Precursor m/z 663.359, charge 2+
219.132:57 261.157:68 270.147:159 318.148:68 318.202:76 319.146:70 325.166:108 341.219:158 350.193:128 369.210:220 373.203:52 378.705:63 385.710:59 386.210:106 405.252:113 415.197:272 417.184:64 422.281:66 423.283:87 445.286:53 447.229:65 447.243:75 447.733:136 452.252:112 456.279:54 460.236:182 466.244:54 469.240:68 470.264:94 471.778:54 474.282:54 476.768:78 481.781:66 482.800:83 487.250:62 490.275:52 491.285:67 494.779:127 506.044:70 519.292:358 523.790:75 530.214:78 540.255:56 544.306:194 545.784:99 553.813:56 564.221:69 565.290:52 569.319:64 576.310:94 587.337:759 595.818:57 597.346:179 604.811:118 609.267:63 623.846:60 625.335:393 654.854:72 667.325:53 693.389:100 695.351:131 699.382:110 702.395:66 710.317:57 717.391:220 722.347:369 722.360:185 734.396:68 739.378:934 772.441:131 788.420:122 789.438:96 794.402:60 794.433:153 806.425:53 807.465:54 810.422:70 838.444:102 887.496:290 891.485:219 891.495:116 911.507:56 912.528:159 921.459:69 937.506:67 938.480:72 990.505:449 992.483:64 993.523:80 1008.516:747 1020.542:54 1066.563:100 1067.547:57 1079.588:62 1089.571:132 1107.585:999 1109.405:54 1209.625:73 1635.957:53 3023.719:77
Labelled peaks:
219.13,y2+
318.20,y3+
587.34,y6+
318.15,b3+
415.20,b4+
625.34,b6+
739.38,b7+
1008.52,b10+
1107.59,b11+
722.35,b7-NH3+
990.51,b10-H2O+
1089.57,b11-H2O+
1079.59,a11+
270.15,internal PTA
369.21,internal PTAV
405.25,internal PPPI
470.26,internal PTAVT
519.29,internal PPPIN
Rank 1: YGPPPINPTAVTV (0.99)
Formula: C62H96N14O18
Calculated monoisotopic mass: 1324.7027 Da
From protein: Conserved membrane protein (CCNA_02866, A0A0H3CBQ5)
Protein's organism: Caulobacter vibrioides
Observed mass: 1324.703 Da

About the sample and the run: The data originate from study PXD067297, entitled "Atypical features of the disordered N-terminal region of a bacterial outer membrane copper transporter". The sample derives from Caulobacter vibrioides NA1000. Recorded for this sample: strain: NA1000; medium: PYE. Proteolysis: trypsin. Acquisition was done on timsTOF Pro.